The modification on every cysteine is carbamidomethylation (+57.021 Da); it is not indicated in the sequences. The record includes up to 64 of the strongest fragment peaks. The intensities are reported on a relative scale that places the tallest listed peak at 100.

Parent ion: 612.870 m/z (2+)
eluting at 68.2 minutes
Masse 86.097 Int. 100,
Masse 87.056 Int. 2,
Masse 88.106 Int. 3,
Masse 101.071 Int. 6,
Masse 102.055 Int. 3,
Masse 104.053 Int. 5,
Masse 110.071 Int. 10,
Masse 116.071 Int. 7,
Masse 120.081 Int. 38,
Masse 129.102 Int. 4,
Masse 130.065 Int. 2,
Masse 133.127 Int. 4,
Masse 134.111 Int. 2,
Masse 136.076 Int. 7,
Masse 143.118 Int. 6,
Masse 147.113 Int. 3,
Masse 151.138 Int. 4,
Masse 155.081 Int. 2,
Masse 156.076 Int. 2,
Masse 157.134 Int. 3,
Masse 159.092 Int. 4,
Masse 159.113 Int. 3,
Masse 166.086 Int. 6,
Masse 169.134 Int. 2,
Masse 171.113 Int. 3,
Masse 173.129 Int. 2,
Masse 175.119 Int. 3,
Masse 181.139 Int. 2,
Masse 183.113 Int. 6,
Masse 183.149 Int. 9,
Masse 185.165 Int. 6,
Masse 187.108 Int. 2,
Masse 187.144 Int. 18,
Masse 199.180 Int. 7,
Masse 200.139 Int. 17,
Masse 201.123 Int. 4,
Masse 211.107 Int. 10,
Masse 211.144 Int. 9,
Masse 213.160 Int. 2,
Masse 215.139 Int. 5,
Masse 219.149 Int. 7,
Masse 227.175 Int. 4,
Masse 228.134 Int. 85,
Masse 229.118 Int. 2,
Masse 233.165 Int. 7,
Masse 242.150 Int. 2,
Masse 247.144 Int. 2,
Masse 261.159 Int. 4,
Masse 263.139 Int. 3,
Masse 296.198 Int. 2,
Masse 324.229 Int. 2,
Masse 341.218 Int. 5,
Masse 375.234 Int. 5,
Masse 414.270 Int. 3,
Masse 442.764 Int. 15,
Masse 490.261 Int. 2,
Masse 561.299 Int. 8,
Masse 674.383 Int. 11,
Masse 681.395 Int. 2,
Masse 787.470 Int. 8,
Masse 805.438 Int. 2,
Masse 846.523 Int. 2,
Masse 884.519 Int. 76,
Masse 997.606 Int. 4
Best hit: LNIPLLADVTR
Reliability: confident
Molecular formula: C55H97N15O16
Theoretical neutral mass: 1223.7238 Da
Intensity explained: 66%
Bonds covered: 8 of 10
Protein match: Peroxiredoxin-2 (PRDX2, P32119)
Location: 99-109
Organism: Homo sapiens
Neutral mass: 1223.725 Da
Residues the ladder does not order: L1-N2, V9-T10
Peak assignments:
m/z 175.119: y1
m/z 375.234: y3
m/z 490.261: y4
m/z 561.299: y5
m/z 674.383: y6
m/z 787.470: y7
m/z 884.519: y8
m/z 442.764: y8 2+
m/z 997.606: y9
m/z 228.134: b2
m/z 341.218: b3
m/z 211.107: b2-NH3
m/z 200.139: a2
m/z 173.129: internal VT-CO
m/z 183.113: internal VT-H2O
m/z 183.149: internal IP-CO
m/z 199.180: internal LL-CO
m/z 201.123: internal VT
m/z 211.144: internal IP
m/z 227.175: internal LL
m/z 324.229: internal IPL
m/z 86.097: Imm-L/I
m/z 87.056: Imm-N

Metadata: Material from Homo sapiens was analysed. Dynamic SILAC proteomics measured protein degradation rates in quiescent human primary fibroblasts that were wild type, ATG5 knockout or ATG7 knockout. Cells were labeled with heavy arginine and lysine for 0 to 6 days to compare basal autophagic flux between genotypes. Sample conditions: strain: HCA2-hTert; material: primary fibroblasts; genotype: ATG5 knockout; treatment: heavy SILAC labeling (13C6 Arg, 13C6 Lys); time: 4 days of labeling; medium: SILAC MEM with 15% dialyzed FBS; setting: confluent quiescent culture; fraction: 7. The fragmentation method was HCD.